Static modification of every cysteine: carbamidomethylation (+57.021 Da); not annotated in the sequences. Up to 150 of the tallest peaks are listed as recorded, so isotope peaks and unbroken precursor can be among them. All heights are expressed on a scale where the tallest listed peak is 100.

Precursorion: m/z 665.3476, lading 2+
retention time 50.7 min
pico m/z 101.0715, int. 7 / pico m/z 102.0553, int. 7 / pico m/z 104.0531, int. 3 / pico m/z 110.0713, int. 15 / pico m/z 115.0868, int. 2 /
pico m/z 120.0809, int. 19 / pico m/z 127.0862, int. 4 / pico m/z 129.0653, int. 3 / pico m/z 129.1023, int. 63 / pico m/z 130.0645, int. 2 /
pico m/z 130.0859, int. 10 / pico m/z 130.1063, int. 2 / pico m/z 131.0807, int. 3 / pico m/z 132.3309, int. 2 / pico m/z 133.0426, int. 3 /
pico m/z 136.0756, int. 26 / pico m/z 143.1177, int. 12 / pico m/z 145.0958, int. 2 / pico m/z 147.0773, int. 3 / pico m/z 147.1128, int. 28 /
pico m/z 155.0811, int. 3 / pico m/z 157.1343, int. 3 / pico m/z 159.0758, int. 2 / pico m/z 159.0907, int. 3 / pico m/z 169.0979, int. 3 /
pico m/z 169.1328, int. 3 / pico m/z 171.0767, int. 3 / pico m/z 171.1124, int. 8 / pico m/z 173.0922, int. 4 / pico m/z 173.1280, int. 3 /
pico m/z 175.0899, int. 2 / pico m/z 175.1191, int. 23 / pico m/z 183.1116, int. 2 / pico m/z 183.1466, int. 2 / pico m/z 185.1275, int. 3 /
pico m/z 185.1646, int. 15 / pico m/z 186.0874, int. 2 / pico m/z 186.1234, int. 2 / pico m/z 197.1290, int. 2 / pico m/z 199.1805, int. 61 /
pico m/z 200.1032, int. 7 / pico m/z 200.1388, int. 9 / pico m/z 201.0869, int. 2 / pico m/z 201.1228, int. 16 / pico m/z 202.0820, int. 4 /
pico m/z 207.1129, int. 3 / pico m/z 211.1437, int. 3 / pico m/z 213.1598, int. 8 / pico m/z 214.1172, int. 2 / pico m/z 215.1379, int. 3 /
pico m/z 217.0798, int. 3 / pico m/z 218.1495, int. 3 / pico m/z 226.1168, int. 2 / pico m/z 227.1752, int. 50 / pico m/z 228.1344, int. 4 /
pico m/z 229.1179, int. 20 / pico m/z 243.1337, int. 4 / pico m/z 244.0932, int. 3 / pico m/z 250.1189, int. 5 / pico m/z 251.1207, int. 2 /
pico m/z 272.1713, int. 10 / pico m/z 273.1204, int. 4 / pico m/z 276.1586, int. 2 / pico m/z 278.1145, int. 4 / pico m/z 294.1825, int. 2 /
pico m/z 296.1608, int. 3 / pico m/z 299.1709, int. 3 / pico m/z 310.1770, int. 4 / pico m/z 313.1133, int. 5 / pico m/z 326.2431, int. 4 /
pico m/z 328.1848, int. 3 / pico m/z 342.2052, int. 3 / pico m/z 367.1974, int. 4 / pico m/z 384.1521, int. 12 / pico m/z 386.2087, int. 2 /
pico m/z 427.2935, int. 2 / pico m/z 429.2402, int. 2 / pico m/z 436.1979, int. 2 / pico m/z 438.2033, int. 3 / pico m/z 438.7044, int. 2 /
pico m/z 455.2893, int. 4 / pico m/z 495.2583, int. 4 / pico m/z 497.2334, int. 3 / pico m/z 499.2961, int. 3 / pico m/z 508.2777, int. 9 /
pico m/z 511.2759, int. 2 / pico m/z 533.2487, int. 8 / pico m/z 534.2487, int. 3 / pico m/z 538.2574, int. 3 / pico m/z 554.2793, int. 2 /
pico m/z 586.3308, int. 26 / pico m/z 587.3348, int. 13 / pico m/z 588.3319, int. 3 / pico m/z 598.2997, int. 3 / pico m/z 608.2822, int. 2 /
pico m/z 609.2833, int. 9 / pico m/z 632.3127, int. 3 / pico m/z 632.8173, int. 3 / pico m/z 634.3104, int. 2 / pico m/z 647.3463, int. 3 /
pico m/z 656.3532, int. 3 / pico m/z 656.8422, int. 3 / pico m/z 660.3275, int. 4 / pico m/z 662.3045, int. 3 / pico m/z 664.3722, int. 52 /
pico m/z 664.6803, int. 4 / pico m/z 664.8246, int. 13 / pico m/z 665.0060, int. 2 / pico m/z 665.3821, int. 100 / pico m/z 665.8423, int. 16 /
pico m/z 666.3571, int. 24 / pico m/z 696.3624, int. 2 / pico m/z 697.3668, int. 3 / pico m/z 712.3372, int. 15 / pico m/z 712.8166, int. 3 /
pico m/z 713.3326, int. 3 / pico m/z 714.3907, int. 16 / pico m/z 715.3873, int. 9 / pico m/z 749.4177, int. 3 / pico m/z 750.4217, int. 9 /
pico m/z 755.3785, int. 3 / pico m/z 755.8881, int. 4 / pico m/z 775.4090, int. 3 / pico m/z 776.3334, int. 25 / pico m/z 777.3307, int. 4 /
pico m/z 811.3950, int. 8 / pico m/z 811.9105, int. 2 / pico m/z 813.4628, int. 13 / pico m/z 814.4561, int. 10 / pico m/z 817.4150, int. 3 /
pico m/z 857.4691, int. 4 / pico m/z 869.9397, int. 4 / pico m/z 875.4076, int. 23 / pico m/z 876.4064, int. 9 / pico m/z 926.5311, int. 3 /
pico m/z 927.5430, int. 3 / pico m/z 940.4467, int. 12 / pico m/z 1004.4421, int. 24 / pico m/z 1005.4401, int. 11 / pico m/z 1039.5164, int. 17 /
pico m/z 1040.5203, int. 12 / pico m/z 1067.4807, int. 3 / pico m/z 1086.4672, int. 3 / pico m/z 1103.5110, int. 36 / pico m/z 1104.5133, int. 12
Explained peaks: 102.0553: immonium E; 104.0531: immonium M; 175.1191: y1; 199.1805: a2; 227.1752: b2; 272.1713: y2; 310.1770: VEV-H2O internal; 326.2431: b3; 328.1848: VEV internal; 427.2935: a4; 438.2033: y7++; 438.7044: y7++ M+1; 455.2893: b4; 533.2487: y4; 534.2487: y4 M+1; 712.3372: y6-CH4SO; 776.3334: y6; 777.3307: y6 M+1; 875.4076: y7; 876.4064: y7 M+1; 940.4467: y8-CH4SO; 1004.4421: y8; 1005.4401: y8 M+1; 1039.5164: y9-CH4SO; 1040.5203: y9-CH4SO M+1; 1103.5110: y9; 1104.5133: y9 M+1
Shortlist:
1. IIVEVNENM[+15.9949]PR: 0.99
Modified residues: oxidation on M9
Chemical formula: C56H96N16O19S
Monoisotopic mass: 1328.6758 Da
Mass error: +3.6 ppm
Intensity explained: 31%
Cleavages seen: 7 of 10

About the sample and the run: The proteins were cleaved with trypsin.